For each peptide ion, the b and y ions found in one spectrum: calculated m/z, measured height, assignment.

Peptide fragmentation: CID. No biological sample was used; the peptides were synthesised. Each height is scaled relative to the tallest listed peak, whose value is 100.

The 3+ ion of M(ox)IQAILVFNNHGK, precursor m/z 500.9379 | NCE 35
-----
147.11, 1 y1
171.10, 1 y3^2+
204.13, 1 y2
228.12, 1 y4^2+
261.13, 7 b2
285.14, 1 y5^2+
341.19, 4 y3
358.68, 7 y6^2+
389.19, 4 b3
408.21, 10 y7^2+
455.24, 8 y4
460.22, 4 b4
464.75, 47 y8^2+
521.30, 7 y9^2+
556.81, 23 y10^2+
569.28, 5 y5
573.31, 6 b5
620.84, 100 y11^2+
649.34, 2 b11^2+
677.39, 17 y12^2+
677.85, 17 b12^2+
686.39, 9 b6
716.35, 13 y6
785.46, 4 b7
815.42, 5 y7
928.50, 2 y8
1041.58, 1 y9
-----

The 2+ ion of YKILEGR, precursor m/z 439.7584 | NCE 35
-----
175.12, 1 y1
232.14, 10 y2
292.17, 32 b2
294.18, 1 y5^2+
324.19, 1 b5^2+
358.23, 10 y6^2+
361.18, 7 y3
405.25, 15 b3
474.27, 35 y4
518.33, 3 b4
587.35, 100 y5
647.38, 6 b5
704.40, 1 b6
715.45, 1 y6
-----

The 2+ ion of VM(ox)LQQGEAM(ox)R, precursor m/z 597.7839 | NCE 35
-----
175.12, 2 y1
247.11, 30 b2
290.13, 1 y5^2+
322.15, 7 y2
354.16, 1 y6^2+
360.20, 19 b3
393.19, 27 y3
418.19, 1 y7^2+
474.73, 8 y8^2+
488.25, 24 b4
522.23, 12 y4
548.25, 30 y9^2+
579.26, 74 y5
616.31, 22 b5
673.33, 6 b6
707.31, 57 y6
802.38, 15 b7
835.37, 40 y7
873.41, 5 b8
948.46, 100 y8
1020.45, 10 b9
1095.49, 1 y9
-----

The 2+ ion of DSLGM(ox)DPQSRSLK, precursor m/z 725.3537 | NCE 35
-----
203.07, 1 b2
260.20, 1 y2
316.15, 1 b3
347.23, 2 y3
373.17, 4 b4
408.24, 3 y7^2+
465.75, 1 y8^2+
503.33, 3 y4
520.21, 5 b5
539.27, 2 y9^2+
552.24, 1 b10^2+
567.78, 9 y10^2+
590.36, 4 y5
595.76, 3 b11^2+
624.32, 8 y11^2+
635.23, 29 b6
652.30, 2 b12^2+
667.84, 86 y12^2+
718.42, 1 y6
732.29, 1 b7
815.47, 100 y7
860.35, 1 b8
930.50, 6 y8
947.38, 1 b9
1077.54, 1 y9
1103.48, 3 b10
1134.56, 5 y10
1190.51, 3 b11
1247.64, 1 y11
1303.59, 11 b12
-----

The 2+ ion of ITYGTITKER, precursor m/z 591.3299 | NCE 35
-----
175.12, 2 y1
215.14, 5 b2
304.16, 4 y2
323.70, 1 y5^2+
374.22, 3 y6^2+
378.20, 1 b3
402.73, 6 y7^2+
432.26, 5 y3
435.22, 1 b4
439.75, 1 b8^2+
484.26, 100 y8^2+
504.27, 1 b9^2+
533.30, 22 y4
534.79, 57 y9^2+
536.27, 2 b5
646.39, 15 y5
649.36, 1 b6
747.44, 12 y6
750.40, 1 b7
804.46, 34 y7
878.50, 1 b8
967.52, 38 y8
1007.54, 6 b9
1068.57, 4 y9
-----

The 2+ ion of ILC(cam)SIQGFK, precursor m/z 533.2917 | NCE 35
-----
227.18, 18 b2
240.13, 1 y4^2+
294.18, 1 y2
340.19, 1 y6^2+
351.20, 9 y3
387.21, 12 b3
420.21, 27 y7^2+
474.24, 1 b4
476.75, 11 y8^2+
479.26, 10 y4
587.32, 2 b5
592.35, 4 y5
679.38, 24 y6
715.38, 6 b6
772.40, 1 b7
839.41, 100 y7
919.47, 6 b8
952.49, 4 y8
-----